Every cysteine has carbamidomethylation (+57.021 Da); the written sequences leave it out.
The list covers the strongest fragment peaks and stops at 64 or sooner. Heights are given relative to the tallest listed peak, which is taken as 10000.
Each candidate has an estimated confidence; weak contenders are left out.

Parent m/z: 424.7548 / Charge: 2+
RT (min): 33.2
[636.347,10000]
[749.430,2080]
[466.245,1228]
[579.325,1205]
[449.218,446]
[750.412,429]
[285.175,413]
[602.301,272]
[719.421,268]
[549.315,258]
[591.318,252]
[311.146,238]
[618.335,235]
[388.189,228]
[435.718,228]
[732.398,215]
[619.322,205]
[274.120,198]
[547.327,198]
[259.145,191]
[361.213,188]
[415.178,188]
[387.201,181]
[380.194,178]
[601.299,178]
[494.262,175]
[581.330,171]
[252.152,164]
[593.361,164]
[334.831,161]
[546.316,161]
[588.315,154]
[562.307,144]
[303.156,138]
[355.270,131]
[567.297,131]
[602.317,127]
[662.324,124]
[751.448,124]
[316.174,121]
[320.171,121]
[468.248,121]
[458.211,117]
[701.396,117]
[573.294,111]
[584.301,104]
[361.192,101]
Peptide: VIGLFSGR
Estimated confidence: 99%
Other contenders: none
Molecular formula: C39H65N11O10; Theoretical neutral mass: 847.4916 Da; Share of listed intensity explained: 69%; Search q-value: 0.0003; Protein match: Acetolactate synthase small subunit (ilvN, Q57CB9); Residues: 40-47; Taxon: Brucella abortus
Labelled peaks: y_4-NH3 449.22; y_4 466.25; y_5-NH3 562.31; y_5 579.33; y_6-H2O 618.34; y_6-NH3 619.32; y_6 636.35; y_7-NH3 732.40; y_7 749.43

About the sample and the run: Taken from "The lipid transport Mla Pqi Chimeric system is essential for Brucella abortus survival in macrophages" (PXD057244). Biological source: Brucella abortus. Experimental condition: material: cell lysate; extract: Strep-tag affinity pull-down of MpcA (MagStrep XT beads). The proteins had been digested by trypsin. Spectra from timsTOF Pro.